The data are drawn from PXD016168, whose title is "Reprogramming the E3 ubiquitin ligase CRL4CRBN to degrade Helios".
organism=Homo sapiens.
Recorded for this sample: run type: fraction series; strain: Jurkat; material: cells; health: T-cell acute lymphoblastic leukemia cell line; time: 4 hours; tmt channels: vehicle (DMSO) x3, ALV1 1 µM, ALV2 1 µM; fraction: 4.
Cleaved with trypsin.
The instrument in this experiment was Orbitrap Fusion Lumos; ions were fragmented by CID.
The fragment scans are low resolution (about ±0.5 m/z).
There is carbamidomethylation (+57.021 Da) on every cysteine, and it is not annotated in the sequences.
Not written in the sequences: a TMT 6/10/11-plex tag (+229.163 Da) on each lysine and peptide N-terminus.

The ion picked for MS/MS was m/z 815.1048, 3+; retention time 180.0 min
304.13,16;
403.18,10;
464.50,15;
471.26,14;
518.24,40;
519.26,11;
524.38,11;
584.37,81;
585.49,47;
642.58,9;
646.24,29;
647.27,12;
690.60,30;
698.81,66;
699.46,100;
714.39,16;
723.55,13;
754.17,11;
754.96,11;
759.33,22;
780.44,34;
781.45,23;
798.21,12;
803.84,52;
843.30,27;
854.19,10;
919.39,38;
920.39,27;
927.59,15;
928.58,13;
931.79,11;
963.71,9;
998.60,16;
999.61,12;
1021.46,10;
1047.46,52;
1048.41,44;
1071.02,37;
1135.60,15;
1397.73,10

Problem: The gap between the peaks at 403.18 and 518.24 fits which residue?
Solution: The interval measures 115.06 and matches aspartate (D), residue mass 115.03.

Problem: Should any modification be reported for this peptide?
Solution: No reportable modification.

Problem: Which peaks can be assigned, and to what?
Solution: {"y2": 304.13, "y3": 403.18, "y4": 518.24, "y5": 646.24, "y6": 759.33, "y7": 919.39, "y8": 1047.46, "y8^2": 524.38, "y12^2": 723.55, "b3": 471.26, "b4": 584.37, "b6": 780.44, "b7": 927.59, "b7^2": 464.50, "b8": 998.60, "b11^2": 642.58, "b12^2": 698.81, "b14^2": 843.30, "b16^2": 963.71, "b17^2": 1021.46, "b18^2": 1071.02, "y12-H2O^2": 714.39, "b13-H2O^2": 754.17, "y4 M+1": 519.26, "y5 M+1": 647.27, "y7 M+1": 920.39, "b8 M+1": 999.61}

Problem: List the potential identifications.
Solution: AVAIPVFANGNIQCLQDVER
Confidence: 0.99

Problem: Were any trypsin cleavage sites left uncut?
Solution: The peptide contains none.

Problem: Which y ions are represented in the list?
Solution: y2, y3, y4, y5, y6, y7, y8 and y12.

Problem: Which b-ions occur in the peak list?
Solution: b3, b4, b6, b7, b8, b11, b12, b14, b16, b17 and b18.

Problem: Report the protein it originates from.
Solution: tRNA-dihydrouridine(16/17) synthase [NAD(P)(+)]-like (DUS1L, Q6P1R4), residues 200 to 219.